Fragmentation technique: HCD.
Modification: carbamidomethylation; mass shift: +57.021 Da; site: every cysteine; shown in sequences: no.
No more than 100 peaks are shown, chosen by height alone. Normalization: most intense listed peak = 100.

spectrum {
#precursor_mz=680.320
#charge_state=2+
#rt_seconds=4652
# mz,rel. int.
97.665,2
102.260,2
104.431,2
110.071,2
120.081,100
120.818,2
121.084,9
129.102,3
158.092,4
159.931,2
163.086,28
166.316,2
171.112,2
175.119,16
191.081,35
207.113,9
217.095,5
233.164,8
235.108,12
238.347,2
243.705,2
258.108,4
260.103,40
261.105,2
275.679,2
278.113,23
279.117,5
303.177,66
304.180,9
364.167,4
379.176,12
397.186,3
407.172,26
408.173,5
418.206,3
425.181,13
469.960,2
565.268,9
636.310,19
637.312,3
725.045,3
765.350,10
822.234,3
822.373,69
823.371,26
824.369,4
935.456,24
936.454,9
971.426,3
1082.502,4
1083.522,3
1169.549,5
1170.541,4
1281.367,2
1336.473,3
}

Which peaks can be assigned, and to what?
m/z 175.119: y(1) +R
m/z 303.177: y(3) +GA
m/z 418.206: y(4) +D
m/z 565.268: y(5) +F
m/z 636.310: y(6) +A
m/z 765.350: y(7) +E
m/z 822.373: y(8) +G
m/z 935.456: y(9) +L
m/z 1169.549: y(11) +SF
m/z 191.081: b(1) +[Carbamyl]-F
m/z 278.113: b(2) +S
m/z 425.181: b(3) +F
m/z 158.092: y(1)-17
m/z 260.103: b(2)-18
m/z 407.172: b(3)-18
m/z 163.086: a(1)
m/z 397.186: a(3)
m/z 171.112: internal LG
m/z 207.113: internal SF-28
m/z 217.095: internal SF-18
m/z 235.108: internal SF
m/z 258.108: internal GEA
m/z 120.081: immonium F
m/z 121.084: immonium F 13C
m/z 261.105: b(2)-18 13C
m/z 279.117: b(2) 13C
m/z 304.180: y(3) 13C
m/z 408.173: b(3)-18 13C
m/z 637.312: y(6) 13C
m/z 823.371: y(8) 13C
m/z 824.369: y(8) 13C2
m/z 936.454: y(9) 13C

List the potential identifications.
[Carbamyl]-FSFLGEAFDGAR (secure)

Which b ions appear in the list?
b1, b2 and b3.

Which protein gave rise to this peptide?
Serum amyloid A-1 protein (SAA1, P0DJI8), residues 22 to 33 (not unique: other genes encoding it, 1).

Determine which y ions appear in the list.
y1, y3, y4, y5, y6, y7, y8, y9 and y11.

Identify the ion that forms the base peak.
m/z 120.081 corresponds to immonium F, i.e. the immonium ion of phenylalanine.